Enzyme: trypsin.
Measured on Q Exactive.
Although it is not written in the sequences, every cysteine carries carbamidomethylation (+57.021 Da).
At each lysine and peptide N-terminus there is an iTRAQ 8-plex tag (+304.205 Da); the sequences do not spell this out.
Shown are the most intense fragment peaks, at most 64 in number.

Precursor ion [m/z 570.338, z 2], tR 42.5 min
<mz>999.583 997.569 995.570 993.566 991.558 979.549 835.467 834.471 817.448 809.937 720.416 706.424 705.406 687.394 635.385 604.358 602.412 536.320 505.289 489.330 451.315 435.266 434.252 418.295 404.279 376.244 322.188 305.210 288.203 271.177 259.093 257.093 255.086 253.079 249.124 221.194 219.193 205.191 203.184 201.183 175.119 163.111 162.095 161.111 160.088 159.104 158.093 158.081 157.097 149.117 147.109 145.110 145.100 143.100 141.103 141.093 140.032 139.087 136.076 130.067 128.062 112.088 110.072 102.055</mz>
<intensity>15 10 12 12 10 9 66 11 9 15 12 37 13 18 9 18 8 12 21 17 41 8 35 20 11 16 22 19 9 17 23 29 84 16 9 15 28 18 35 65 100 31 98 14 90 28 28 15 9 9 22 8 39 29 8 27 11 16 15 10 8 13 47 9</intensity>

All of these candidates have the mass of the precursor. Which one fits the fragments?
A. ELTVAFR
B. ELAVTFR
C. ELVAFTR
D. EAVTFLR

D. Matched ions (b and y): 4 for A, 4 for B, 3 for C and 10 for D.

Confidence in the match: 99%
Fragment annotation:
y1 175.119
y6 706.424
b1 434.252
y1-NH3 158.093
b2 505.289
cleaved tag 305.210
b3 604.358
b4-H2O 687.394
y2-NH3 271.177
immonium R-NH3 112.088
b4 705.406
y4 536.320
b5-H2O 834.471
immonium E 102.055
y2 288.203
y5 635.385
y3 435.266